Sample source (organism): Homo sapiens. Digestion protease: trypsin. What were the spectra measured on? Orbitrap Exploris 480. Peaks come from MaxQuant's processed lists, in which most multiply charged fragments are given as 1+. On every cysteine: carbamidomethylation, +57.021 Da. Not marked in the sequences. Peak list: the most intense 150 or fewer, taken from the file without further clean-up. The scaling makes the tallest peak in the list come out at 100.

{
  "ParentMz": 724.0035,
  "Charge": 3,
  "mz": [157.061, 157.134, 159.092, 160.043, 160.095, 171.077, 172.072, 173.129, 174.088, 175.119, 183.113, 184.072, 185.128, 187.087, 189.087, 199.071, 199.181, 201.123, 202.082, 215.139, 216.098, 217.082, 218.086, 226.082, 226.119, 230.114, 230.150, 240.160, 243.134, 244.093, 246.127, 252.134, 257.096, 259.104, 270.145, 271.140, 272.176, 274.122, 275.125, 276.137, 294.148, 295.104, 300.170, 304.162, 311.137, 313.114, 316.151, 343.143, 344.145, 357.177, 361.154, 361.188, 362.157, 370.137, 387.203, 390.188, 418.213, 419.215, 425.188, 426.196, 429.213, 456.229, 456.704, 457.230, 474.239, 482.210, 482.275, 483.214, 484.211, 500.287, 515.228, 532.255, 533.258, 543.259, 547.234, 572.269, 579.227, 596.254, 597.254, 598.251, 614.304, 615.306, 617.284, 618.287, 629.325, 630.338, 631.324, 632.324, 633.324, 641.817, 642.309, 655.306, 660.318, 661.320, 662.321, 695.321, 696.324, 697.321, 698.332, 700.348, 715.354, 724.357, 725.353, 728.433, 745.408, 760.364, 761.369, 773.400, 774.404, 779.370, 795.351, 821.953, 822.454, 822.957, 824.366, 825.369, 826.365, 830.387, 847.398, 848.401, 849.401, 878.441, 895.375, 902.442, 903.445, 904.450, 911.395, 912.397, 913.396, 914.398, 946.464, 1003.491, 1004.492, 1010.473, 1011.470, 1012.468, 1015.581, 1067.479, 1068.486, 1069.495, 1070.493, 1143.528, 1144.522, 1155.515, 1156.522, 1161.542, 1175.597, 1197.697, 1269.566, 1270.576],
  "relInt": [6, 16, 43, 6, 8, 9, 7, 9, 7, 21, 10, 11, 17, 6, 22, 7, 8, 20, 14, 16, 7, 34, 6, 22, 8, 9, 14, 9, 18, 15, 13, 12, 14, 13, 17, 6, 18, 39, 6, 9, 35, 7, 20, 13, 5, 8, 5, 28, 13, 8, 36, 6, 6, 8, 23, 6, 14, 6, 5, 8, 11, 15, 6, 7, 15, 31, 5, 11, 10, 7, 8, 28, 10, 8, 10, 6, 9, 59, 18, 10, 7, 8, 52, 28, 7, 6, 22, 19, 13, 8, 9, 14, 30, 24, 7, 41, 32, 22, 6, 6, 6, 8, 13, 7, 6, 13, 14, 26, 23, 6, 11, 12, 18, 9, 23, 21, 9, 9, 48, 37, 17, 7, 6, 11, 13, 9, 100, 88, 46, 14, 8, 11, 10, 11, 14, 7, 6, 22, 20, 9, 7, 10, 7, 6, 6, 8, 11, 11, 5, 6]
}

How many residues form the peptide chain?
Its length is 19 residues.

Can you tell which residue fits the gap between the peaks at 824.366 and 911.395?
Delta = 87.029; match: serine (S) (residue mass 87.032).

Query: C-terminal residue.
K, lysine.

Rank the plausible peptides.
1) LCSLWLENSGVSEVNGMM[Oxidation]K - firm

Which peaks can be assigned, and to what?
imm(W) at 159.092; imm(W) isotope at 160.095; y2-CH4SO at 230.150; a2 at 246.127; NSG internal at 259.104; VNG internal at 271.140; b2 at 274.122; b2 isotope at 275.125; y2-H2O at 276.137; y2 at 294.148; VSE internal at 316.151; b3-H2O at 343.143; b3-H2O isotope at 344.145; LEN internal at 357.177; b3 at 361.154; y3-CH4SO at 361.188; b3 isotope at 362.157; SLW internal at 387.203; y4-CH4SO at 418.213; y4-CH4SO isotope at 419.215; y3 at 425.188; WLE internal at 429.213; b4-H2O at 456.229; b4-H2O isotope at 457.230; b4 at 474.239; y4 at 482.210; y4 isotope at 483.214; SLWL internal at 500.287; y5-CH4SO at 532.255; y5-CH4SO isotope at 533.258; WLEN internal at 543.259; CSLW internal at 547.234; y5-NH3 at 579.227; y5 at 596.254; y5 isotope at 597.254; y6-CH4SO at 631.324; a5 at 632.324; a5 isotope at 633.324; b5-H2O at 642.309; b5 at 660.318; b5 isotope at 661.320; b5 2nd isotope at 662.321; y6 at 695.321; y6 isotope at 696.324; a6 at 745.408; y7-CH4SO at 760.364; b6 at 773.400; b6 isotope at 774.404; y7 at 824.366; y7 isotope at 825.369; y7 2nd isotope at 826.365; y8-CH4SO at 847.398; y8-CH4SO isotope at 848.401; y8-CH4SO 2nd isotope at 849.401; b7 at 902.442; y8 at 911.395; y8 isotope at 912.397; y8 2nd isotope at 913.396; y8 3rd isotope at 914.398; y9-CH4SO at 946.464; y10-CH4SO at 1003.491; y10-CH4SO isotope at 1004.492; y9 at 1010.473; y9 isotope at 1011.470; y9 2nd isotope at 1012.468; y10 at 1067.479; y10 isotope at 1068.486; y10 2nd isotope at 1069.495; y10 3rd isotope at 1070.493

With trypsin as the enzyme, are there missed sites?
The peptide contains none.

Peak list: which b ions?
b2, b3, b4, b5, b6 and b7.

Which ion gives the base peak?
Assignment for m/z 911.395: y8, i.e. the last 8 residues (SEVNGMMK), charge 1+.

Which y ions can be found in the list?
y2, y3, y4, y5, y6, y7, y8, y9 and y10.